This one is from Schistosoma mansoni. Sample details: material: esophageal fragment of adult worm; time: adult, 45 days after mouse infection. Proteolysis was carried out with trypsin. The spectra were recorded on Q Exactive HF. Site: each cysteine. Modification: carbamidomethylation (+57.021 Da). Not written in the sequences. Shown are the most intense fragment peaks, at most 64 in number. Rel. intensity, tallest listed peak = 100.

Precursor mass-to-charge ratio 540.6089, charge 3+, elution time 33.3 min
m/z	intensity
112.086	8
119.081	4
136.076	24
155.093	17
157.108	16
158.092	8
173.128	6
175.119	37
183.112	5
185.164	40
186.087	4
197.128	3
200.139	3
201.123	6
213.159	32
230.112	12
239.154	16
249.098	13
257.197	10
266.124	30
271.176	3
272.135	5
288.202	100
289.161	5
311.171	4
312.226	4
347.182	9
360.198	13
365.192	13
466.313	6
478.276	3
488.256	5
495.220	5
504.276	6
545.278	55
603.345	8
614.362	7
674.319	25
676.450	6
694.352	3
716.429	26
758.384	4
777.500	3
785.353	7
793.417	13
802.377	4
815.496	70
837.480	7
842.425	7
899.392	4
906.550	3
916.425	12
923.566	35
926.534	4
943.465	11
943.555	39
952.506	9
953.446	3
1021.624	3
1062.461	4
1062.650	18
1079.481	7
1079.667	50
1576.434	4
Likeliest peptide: VLVTQYNQEGQANR [99%]
Modifications: none
Calculated mass: 1618.8063 Da
Precursor mass error: -0.9 ppm
Backbone bonds with an ion: 11 of 13
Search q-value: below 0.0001
Protein: Uncharacterized protein (A0A5K4FCX7)
Protein's organism: Schistosoma mansoni
Observed mass: 1618.805 Da
Order taken from the database: V1-L2, T4-Q5
Marked peaks:
112.086	8	immonium R-NH3
119.081	4	?
136.076	24	immonium Y
155.093	17	?
157.108	16	y1-H2O
158.092	8	y1-NH3
173.128	6	?
175.119	37	y1
183.112	5	?
185.164	40	a2
186.087	4	?
197.128	3	?
200.139	3	?
201.123	6	?
213.159	32	b2
230.112	12	?
239.154	16	?
249.098	13	?
257.197	10	?
266.124	30	?
271.176	3	?
272.135	5	y2-NH3
288.202	100	?
289.161	5	y2
311.171	4	?
312.226	4	b3
347.182	9	?
360.198	13	y3
365.192	13	?
466.313	6	?
478.276	3	?
488.256	5	y4
495.220	5	?
504.276	6	?
545.278	55	y5
603.345	8	?
614.362	7	?
674.319	25	y6
676.450	6	?
694.352	3	?
716.429	26	?
758.384	4	?
777.500	3	?
785.353	7	y7-NH3
793.417	13	?
802.377	4	y7
815.496	70	?
837.480	7	?
842.425	7	?
899.392	4	y8-NH3
906.550	3	?
916.425	12	y8
923.566	35	?
926.534	4	?
943.465	11	?
943.555	39	?
952.506	9	?
953.446	3	?
1021.624	3	?
1062.461	4	y9-NH3
1062.650	18	?
1079.481	7	y9
1079.667	50	?
1576.434	4	?
Likely interfering peptide: RPVLPITQR [z=2] - b4 466.313, y5 614.362, b6 676.450, b7 777.500, y8 923.566